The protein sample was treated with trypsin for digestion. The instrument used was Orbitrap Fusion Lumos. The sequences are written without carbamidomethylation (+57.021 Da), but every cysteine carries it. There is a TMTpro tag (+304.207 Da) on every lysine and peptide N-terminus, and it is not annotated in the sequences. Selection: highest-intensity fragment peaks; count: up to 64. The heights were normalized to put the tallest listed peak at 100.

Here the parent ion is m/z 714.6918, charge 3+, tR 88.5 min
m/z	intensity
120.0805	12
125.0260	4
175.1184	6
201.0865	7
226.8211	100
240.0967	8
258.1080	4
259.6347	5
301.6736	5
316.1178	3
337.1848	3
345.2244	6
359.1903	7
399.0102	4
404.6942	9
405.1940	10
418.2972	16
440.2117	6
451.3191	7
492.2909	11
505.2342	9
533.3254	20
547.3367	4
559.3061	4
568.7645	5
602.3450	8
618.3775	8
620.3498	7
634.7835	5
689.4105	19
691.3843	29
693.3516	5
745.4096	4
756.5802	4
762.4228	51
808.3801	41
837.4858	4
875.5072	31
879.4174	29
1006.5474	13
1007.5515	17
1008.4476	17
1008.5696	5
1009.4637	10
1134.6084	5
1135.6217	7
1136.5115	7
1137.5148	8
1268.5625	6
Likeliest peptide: LDCDAEQMIAAQFGLR
Estimated confidence: 99%
Modifications: only the fixed ones
Elemental formula: C85[13C]7H149N23[15N]2O29S2
Calculated monoisotopic mass: 2141.0570 Da
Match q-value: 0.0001
Measured neutral mass: 2141.054 Da
Fragment assignments:
120.0805	12	imm(F)
125.0260	4	n/a
175.1184	6	y1
201.0865	7	int(AE)
226.8211	100	n/a
240.0967	8	int(EQ-H2O)
258.1080	4	int(EQ)
259.6347	5	n/a
301.6736	5	n/a
316.1178	3	n/a
337.1848	3	n/a
345.2244	6	y3
359.1903	7	n/a
399.0102	4	n/a
404.6942	9	n/a
405.1940	10	n/a
418.2972	16	b1
440.2117	6	n/a
451.3191	7	n/a
492.2909	11	y4
505.2342	9	n/a
533.3254	20	b2
547.3367	4	n/a
559.3061	4	n/a
568.7645	5	n/a
602.3450	8	n/a
618.3775	8	n/a
620.3498	7	y5
634.7835	5	n/a
689.4105	19	n/a
691.3843	29	y6
693.3516	5	b3
745.4096	4	n/a
756.5802	4	n/a
762.4228	51	y7
808.3801	41	b4
837.4858	4	n/a
875.5072	31	y8
879.4174	29	b5
1006.5474	13	y9
1007.5515	17	n/a
1008.4476	17	n/a
1008.5696	5	n/a
1009.4637	10	n/a
1134.6084	5	y10
1135.6217	7	y10 isotope
1136.5115	7	b7
1137.5148	8	b7 isotope
1268.5625	6	n/a